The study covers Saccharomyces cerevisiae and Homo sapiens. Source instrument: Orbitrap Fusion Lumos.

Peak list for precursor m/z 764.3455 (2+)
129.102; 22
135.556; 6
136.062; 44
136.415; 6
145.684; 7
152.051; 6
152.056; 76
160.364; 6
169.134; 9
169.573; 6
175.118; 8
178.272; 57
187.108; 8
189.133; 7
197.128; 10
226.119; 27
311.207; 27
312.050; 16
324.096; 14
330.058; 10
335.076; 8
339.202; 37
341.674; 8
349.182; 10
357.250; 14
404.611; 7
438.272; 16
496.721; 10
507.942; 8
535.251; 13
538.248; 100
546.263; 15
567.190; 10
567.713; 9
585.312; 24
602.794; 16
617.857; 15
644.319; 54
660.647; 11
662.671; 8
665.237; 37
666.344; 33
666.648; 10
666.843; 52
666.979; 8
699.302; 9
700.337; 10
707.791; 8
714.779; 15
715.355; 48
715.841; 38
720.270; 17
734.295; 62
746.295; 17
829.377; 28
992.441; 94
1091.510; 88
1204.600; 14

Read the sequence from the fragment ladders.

The precursor m/z of 764.3455 at charge 2+ translates to a neutral mass of 1526.676 Da.

y ladder from the C-terminus, baseline water + proton = 19.018:
y1 175.118: +156.100 = R
y3 349.182: +174.064 = tentatively S + S
y5 585.312: +236.130 = a mass that would fit H + V
y6 700.337: +115.025 = D
y7 829.377: +129.040 = E
y8 992.441: +163.064 = Y
y9 1091.510: +99.069 = V
y10 1204.600: +113.090 = L/I
From the final y ion to the whole peptide (MH+): 323.08 = a mass that would fit C(+57.02) + Y

In the b series, reading runs from the N-terminus and begins at a proton (1.007):
b? 324.096: +323.089 = a mass that would fit C(+57.02) + Y
b? 699.302: +375.206 = a stretch that the mass alone does not identify

What the steps support is <gap 323.089>LVYED<gap 236.130><gap 174.064>R; they leave the rest open. L is written for L/I.

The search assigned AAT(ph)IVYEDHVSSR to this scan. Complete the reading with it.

323.089 Da is AAT(ph), whose residues add up to 323.088.
236.130 Da is HV, whose residues add up to 236.127.
174.064 Da is SS, whose residues add up to 174.064.
The whole peptide comes to 1526.677 Da, against 1526.676 measured.

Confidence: 0.99
Fragment ions:
- 175.118: y1
- 226.119: b3-H3PO4
- 324.096: b3
- 339.202: b4-H3PO4
- 349.182: y3
- 438.272: b5-H3PO4
- 496.721: y8++
- 546.263: y9++
- 585.312: y5
- 602.794: y10++
- 644.319: y11-H3PO4++
- 699.302: b6
- 700.337: y6
- 715.355: parent-H3PO4++
- 829.377: y7
- 992.441: y8
- 1091.510: y9
- 1204.600: y10